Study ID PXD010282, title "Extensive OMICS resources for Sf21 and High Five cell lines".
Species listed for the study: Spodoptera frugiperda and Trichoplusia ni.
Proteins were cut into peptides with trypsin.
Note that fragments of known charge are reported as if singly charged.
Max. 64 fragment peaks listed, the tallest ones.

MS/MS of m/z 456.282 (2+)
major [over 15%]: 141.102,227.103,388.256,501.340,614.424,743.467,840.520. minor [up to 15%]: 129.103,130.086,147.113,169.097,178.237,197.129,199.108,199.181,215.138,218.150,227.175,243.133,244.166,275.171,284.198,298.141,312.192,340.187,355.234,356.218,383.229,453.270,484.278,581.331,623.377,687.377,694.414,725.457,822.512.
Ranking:
* APEILLGAK (prob. 99%)
Modifications: none | Monoisotopic mass: 910.5488 Da | Matched intensity: 97% | Bonds covered: 8 of 8 | Protein: cyclin-dependent kinase (LOC118270113, A0A2H1V8G8) | Location: 169-177 | Taxon: Spodoptera frugiperda
Fragment matches: y1-H2O = 129.103; y1-NH3 = 130.086; a2 = 141.102; y1 = 147.113; b2 = 169.097; internal PE-CO = 199.108; internal IL-CO = 199.181; internal EI-CO = 215.138; y2 = 218.150; internal PE = 227.103; internal IL = 227.175; internal EI = 243.133; y3 = 275.171; internal LLG = 284.198; b3 = 298.141; internal PEI = 340.187; internal LLGA = 355.234; internal EIL = 356.218; y4 = 388.256; internal PEIL = 453.270; y5 = 501.340; y6 = 614.424; internal PEILLG = 623.377; b7 = 694.414; y7-H2O = 725.457; y7 = 743.467; y8-H2O = 822.512; y8 = 840.520